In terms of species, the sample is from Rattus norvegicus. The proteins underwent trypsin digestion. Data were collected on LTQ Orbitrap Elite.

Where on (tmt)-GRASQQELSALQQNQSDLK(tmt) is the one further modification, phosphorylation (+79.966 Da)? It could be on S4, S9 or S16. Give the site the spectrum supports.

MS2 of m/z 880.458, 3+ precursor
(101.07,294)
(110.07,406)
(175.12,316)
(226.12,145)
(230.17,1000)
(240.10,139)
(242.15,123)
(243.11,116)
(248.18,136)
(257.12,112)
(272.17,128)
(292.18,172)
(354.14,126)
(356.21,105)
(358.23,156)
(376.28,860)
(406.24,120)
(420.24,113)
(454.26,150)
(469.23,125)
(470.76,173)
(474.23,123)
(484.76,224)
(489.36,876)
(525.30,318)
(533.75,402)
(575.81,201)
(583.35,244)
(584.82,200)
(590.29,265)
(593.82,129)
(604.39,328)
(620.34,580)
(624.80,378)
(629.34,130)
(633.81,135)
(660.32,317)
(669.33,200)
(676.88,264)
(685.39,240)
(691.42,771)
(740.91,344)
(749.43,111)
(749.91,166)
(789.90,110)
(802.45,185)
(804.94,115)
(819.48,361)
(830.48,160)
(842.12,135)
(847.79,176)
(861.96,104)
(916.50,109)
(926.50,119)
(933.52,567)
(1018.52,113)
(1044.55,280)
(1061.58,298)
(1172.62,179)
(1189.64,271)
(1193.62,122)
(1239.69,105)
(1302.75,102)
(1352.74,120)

When tested against b6²⁺ at 469.23, b7²⁺ at 533.75 and b8²⁺ at 590.29, the placement at S4 holds and the placement at S9 does not. The observation of b7²⁺ at 533.75, y4 at 691.42 and y6 at 933.52 is consistent with S4 and inconsistent with S16. The answer is S4, corresponding to (tmt)-GRAS(ph)QQELSALQQNQSDLK(tmt).

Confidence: high, 99%
Ions assigned: {"immonium Q": 101.07, "whole tag": 230.17, "internal-LQ": 242.15, "internal-QN": 243.11, "internal-QQ": 257.12, "b4-H3PO4²⁺": 292.18, "b5-H3PO4²⁺": 356.21, "y1": 376.28, "b6-H3PO4²⁺": 420.24, "b6²⁺": 469.23, "b7-H3PO4²⁺": 484.76, "y2": 489.36, "b7²⁺": 533.75, "b4-H3PO4": 583.35, "b9-H3PO4²⁺": 584.82, "b8²⁺": 590.29, "y3": 604.39, "b10-H3PO4²⁺": 620.34, "b9-H2O²⁺": 624.80, "b9²⁺": 633.81, "b10-H2O²⁺": 660.32, "b10²⁺": 669.33, "b11-H3PO4²⁺": 676.88, "y4": 691.42, "b12-H3PO4²⁺": 740.91, "b12²⁺": 789.90, "y5-NH3": 802.45, "b13-H3PO4²⁺": 804.94, "y5": 819.48, "parent-H3PO4³⁺": 847.79, "b14-H3PO4²⁺": 861.96, "y6-NH3": 916.50, "y6": 933.52, "y7-NH3": 1044.55, "y7": 1061.58, "y8-NH3": 1172.62, "y8": 1189.64, "b11-H3PO4": 1352.74}